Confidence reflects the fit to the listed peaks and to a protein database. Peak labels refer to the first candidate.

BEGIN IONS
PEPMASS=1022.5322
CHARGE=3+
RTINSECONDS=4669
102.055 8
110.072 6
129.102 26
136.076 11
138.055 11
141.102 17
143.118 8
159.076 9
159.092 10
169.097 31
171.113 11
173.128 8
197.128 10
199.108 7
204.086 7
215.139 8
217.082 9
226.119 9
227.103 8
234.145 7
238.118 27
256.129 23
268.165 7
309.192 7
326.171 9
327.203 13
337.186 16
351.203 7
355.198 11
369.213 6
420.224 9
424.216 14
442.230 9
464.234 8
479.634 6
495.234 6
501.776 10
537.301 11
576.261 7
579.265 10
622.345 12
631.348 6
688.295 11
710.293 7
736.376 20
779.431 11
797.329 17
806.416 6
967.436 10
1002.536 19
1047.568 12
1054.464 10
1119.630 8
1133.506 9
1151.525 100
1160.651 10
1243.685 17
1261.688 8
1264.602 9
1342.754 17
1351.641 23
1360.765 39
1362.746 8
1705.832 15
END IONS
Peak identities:
234.15 → y2
464.23 → y4
579.27 → y5
710.29 → y6
797.33 → y7
967.44 → y9
1054.46 → y10
1151.53 → y11
576.26 → y11 2+
1264.60 → y12
1351.64 → y13
1705.83 → y17
171.11 → b2
736.38 → b7
1047.57 → b10
1160.65 → b11
1261.69 → b12
631.35 → b12 2+
1360.77 → b13
129.10 → y1-H2O
1133.51 → y11-H2O
1243.69 → b12-H2O
622.35 → b12-H2O 2+
1342.75 → b13-H2O
143.12 → a2
141.10 → AP-CO internal
159.08 → AS internal
169.10 → AP internal
197.13 → VP internal
199.11 → PT internal
215.14 → TL internal
217.08 → DT internal
238.12 → PAS-H2O internal
256.13 → PAS internal
268.17 → VPA internal
355.20 → VPAS internal
369.21 → TVPA internal
442.23 → PASVS internal
495.23 → PPHY internal
102.06 → imm E
110.07 → imm H
136.08 → imm Y
Suggested sequence: GLAPPHYPTLLTVPASVSLPSGISMDTESK
Confidence: 0.99
Runners-up: none
Precursor error: -1.4 ppm; Explained intensity: 74%; Species: Homo sapiens; Observed mass: 3064.575 Da; Cleavage: one end was not made by the enzyme; Order not shown by the fragments: G1-L2, A3-Y7, P8-L10, P14-V17, G22-I23, T27-E28, S29-K30

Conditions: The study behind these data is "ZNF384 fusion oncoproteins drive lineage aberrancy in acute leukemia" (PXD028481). Organism of origin: Homo sapiens. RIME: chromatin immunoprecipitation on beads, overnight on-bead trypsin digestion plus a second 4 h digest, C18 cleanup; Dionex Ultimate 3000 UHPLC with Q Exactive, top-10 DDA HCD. Protease: trypsin. For these measurements the instrument was Q Exactive and fragmentation was done by HCD.